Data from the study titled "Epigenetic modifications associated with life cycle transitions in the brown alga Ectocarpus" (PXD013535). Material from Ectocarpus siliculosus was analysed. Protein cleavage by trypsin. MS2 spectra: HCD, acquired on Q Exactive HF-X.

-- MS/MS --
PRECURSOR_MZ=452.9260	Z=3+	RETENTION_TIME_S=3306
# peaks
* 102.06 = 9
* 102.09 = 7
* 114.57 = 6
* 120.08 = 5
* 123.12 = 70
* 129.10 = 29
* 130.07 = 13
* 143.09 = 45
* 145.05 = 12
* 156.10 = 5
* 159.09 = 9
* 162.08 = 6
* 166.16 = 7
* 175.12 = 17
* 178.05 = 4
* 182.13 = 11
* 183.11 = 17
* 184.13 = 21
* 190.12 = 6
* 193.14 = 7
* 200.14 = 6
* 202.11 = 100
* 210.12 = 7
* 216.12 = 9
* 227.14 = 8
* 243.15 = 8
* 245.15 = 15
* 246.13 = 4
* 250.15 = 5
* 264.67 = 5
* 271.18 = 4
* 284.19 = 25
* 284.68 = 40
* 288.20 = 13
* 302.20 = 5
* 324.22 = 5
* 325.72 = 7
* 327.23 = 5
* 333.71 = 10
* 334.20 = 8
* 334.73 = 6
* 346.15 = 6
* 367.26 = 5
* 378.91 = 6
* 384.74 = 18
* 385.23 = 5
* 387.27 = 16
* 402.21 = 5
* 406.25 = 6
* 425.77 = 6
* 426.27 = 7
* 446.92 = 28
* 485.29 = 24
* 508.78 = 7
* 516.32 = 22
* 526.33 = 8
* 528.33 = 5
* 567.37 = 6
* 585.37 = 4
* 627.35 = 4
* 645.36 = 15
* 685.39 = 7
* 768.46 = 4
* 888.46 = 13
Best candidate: QVIKGWEEVLR (99%)
Modifications: none | Elemental formula: C62H101N17O17 | Theoretical neutral mass: 1355.7561 Da | Bonds covered: 7 of 10 | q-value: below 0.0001 | Taxon: Ectocarpus siliculosus
Annotated peaks: 446.92: precursor-H2O+++ | 485.29: int IKGW | 516.32: y4+ | 175.12: y1+ | 387.27: y3+ | 645.36: y5+ | 888.46: y7+ | 288.20: y2+ | 159.09: immonium W | 102.06: immonium E | 508.78: y8++ | 210.12: b2-H2O+ | 200.14: a2+ | 627.35: y5-H2O+ | 271.18: y2-NH3+